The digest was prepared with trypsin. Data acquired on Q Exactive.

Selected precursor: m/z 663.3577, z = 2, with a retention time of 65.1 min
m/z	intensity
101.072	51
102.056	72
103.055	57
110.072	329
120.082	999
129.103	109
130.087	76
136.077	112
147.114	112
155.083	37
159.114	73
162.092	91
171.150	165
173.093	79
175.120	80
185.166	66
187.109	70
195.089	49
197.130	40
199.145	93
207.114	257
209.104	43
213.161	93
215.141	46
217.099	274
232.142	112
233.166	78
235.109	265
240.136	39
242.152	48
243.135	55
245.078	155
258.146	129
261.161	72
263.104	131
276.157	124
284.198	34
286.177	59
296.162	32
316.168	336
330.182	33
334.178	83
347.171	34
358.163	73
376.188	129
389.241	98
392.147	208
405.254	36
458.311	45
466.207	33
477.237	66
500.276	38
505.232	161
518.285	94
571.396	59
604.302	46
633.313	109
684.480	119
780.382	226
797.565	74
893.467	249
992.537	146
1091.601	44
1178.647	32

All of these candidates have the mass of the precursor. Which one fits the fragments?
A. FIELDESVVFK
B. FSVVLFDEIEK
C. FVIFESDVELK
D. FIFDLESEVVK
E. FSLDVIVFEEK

Answer B: FSVVLFDEIEK. Looking at matched b and y ions, we get 3 for A, 12 for B, 3 for C, 3 for D and 5 for E.

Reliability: 0.99
Assigned peaks: 147.114 = y1 +K, 276.157 = y2 +E, 389.241 = y3 +I, 518.285 = y4 +E, 633.313 = y5 +D, 780.382 = y6 +F, 893.467 = y7 +L, 992.537 = y8 +V, 1091.601 = y9 +V, 1178.647 = y10 +S, 235.109 = b2 +FS, 334.178 = b3 +V, 129.103 = y1-H2O, 130.087 = y1-NH3, 258.146 = y2-H2O, 500.276 = y4-H2O, 217.099 = b2-H2O, 316.168 = b3-H2O, 207.114 = a2, 159.114 = internal SV-CO, 171.150 = internal VV-CO, 185.166 = internal VL-CO, 187.109 = internal SV, 199.145 = internal VV, 213.161 = internal VL, 215.141 = internal EI-CO, 233.166 = internal LF-CO, 243.135 = internal EI, 245.078 = internal DE, 261.161 = internal LF, 263.104 = internal FD, 286.177 = internal SVV, 358.163 = internal DEI, 376.188 = internal LFD, 392.147 = internal FDE, 505.232 = internal LFDE, 102.056 = immonium E, 120.082 = immonium F